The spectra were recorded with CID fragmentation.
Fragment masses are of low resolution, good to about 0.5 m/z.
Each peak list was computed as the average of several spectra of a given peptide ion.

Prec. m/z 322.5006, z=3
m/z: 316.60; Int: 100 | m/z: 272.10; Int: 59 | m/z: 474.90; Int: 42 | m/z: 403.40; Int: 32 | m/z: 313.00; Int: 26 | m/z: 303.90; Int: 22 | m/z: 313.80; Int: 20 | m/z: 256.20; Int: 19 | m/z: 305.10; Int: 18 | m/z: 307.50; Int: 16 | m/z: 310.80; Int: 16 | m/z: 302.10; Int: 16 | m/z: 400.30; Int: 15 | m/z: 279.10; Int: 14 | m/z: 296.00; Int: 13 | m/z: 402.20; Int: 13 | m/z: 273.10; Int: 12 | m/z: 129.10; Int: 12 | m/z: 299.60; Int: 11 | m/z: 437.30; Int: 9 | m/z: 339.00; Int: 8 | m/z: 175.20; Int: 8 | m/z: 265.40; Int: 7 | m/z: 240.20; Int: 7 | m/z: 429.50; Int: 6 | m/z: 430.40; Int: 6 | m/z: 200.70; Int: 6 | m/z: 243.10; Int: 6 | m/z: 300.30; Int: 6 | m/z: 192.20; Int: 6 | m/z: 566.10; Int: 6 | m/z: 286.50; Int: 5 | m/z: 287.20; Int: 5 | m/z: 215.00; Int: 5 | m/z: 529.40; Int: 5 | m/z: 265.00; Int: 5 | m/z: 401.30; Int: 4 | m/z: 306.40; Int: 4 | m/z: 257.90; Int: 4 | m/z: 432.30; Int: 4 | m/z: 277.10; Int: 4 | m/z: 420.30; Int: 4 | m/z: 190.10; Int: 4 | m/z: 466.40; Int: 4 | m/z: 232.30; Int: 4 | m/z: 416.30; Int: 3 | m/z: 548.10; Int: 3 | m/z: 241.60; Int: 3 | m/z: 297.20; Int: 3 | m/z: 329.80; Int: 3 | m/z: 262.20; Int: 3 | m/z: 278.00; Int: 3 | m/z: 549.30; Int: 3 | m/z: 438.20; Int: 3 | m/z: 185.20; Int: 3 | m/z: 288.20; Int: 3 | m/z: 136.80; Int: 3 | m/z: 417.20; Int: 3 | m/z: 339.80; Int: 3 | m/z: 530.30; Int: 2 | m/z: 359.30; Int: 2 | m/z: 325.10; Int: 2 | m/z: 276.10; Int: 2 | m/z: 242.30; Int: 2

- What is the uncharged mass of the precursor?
  Result 964.480 Da; calc: (m/z − 1.00728) × 3.

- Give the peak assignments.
  175.20 = y1, 256.20 = y4-H2O²⁺, 272.10 = y2, 316.60 = parent-H2O³⁺, 400.30 = y3, 401.30 = y3 M+1, 403.40 = y6²⁺, 437.30 = b3, 438.20 = b3 M+1, 529.40 = y4

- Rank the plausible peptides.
  C[Carbamidomethyl]YLEKPR
Probability: 95%
Close rivals: none found

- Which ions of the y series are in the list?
  y1, y2, y3, y4 and y6.

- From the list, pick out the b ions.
  b3.

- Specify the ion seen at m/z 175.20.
  The peak at m/z 175.20 belongs to y1, i.e. the last residue (R), charge 1+.

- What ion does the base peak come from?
  m/z 316.60 is labelled parent-H2O³⁺, which refers to the whole peptide after loss of water.